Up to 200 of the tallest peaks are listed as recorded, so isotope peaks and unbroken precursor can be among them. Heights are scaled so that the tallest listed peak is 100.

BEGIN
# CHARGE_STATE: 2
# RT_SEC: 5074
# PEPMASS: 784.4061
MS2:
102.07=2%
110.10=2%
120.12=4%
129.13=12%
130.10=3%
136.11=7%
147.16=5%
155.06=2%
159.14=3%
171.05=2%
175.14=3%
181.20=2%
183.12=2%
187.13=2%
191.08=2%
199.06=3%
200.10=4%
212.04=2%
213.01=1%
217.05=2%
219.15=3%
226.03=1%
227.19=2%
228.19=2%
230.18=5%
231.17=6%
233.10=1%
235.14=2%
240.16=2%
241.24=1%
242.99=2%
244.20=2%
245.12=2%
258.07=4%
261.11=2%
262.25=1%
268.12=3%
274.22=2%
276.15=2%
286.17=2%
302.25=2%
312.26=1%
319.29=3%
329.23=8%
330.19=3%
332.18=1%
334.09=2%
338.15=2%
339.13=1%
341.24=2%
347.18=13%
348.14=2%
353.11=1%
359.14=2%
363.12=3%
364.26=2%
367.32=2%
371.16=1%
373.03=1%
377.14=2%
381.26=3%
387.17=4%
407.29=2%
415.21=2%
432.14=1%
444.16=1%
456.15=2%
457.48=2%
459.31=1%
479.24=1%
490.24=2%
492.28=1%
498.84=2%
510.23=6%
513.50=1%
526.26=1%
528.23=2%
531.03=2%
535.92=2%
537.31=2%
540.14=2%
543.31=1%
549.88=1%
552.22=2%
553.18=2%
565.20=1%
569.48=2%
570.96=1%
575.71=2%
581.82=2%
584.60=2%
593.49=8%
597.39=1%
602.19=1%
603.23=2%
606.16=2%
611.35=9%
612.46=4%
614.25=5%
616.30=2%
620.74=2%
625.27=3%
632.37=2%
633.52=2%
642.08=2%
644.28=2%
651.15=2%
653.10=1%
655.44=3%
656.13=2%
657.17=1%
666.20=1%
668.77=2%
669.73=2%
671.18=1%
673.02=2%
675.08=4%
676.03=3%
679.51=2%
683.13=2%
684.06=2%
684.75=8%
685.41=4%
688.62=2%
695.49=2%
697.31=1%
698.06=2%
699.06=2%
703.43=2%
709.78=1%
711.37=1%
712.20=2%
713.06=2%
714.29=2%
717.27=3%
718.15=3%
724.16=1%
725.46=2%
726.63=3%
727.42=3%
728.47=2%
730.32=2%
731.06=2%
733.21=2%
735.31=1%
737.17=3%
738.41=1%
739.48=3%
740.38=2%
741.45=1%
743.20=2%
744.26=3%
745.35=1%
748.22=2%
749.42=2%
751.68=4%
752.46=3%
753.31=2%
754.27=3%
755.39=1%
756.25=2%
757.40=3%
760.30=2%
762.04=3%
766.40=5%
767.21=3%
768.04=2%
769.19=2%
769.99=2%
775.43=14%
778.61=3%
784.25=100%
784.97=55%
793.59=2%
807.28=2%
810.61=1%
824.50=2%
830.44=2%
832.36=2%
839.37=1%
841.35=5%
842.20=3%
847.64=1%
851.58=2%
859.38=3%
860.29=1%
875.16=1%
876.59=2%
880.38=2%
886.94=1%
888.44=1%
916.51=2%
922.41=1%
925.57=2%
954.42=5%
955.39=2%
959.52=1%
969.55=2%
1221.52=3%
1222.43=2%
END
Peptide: KAFPGIISEDFSEK, 99%
Monoisotopic mass: 1566.7930 Da | Cleavages seen: 11 of 13 | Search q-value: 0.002 | Measured neutral mass: 1566.798 Da | Order not fixed by the main ion series: K1-A2, G5-I6
Fragment matches: parent-H2O++ = 775.43, b3 = 347.18, y1-H2O = 129.13, y11++ = 611.35, y12++ = 684.75, b3-H2O = 329.23, y4 = 510.23, b6 = 614.25, y8 = 954.42, y7 = 841.35, y1 = 147.16, b2 = 200.10, Imm-F = 120.12, y11 = 1221.52, y6 = 754.27, y7 13C = 842.20, a3 = 319.29, y5 = 625.27, y3 = 363.12, b2-NH3 = 183.12, y2 = 276.15, y8 13C = 955.39, y11 13C = 1222.43, b4 = 444.16, y6 13C = 755.39

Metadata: Digested with trypsin. Fragmentation type: HCD. Low-resolution MS/MS; allow 0.5 m/z on fragment masses.